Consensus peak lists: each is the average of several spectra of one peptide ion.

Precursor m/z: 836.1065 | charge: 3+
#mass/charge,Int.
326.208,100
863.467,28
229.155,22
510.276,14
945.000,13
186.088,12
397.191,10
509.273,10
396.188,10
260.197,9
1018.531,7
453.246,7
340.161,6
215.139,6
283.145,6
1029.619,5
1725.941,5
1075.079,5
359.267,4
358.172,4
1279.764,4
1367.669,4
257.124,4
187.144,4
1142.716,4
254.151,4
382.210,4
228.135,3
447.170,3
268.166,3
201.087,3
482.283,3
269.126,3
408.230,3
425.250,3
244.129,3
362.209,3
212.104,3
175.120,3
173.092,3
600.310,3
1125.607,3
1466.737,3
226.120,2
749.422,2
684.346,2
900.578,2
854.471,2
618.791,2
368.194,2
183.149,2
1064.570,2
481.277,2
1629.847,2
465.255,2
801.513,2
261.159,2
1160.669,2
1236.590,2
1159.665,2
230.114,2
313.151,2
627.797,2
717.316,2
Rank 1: GGAATLFYPMW(diox)HLEVESLLVLK
Confidence in the match: 95%
Lower-ranked matches: GGAATLFYPM(diox)WHLEVESLLVLK (5%)
Too few site-determining ions to place the modification firmly.
Chemical formula: C118H180N26O32S
Calculated monoisotopic mass: 2505.2978 Da
Cleavages seen: 14 of 21
Protein: Ribonucleoside-diphosphate reductase 1 subunit alpha (nrdA, P00452)
Order not fixed by the main ion series: G1-A3, P9-M10, E16-L19, L21-K22
Peak labels, assuming the first: 863.467 y14^2, 945.000 y15^2, 186.088 b3, 260.197 y2, 1018.531 y16^2, 453.246 b6-H2O, 340.161 b5-H2O, 1029.619 y9, 1725.941 y14, 1075.079 y17^2, 359.267 y3, 358.172 b5, 1279.764 y11, 257.124 b4, 1142.716 y10, 447.170 int PMW(diox), 244.129 int AAT, 362.209 int TLF, 600.310 b7-H2O, 1125.607 y18^2, 226.120 int AAT-H2O, 749.422 y12^2, 900.578 y8, 854.471 y14-H2O^2, 801.513 y7

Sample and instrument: Sample origin: Escherichia coli. Fragmentation method: HCD.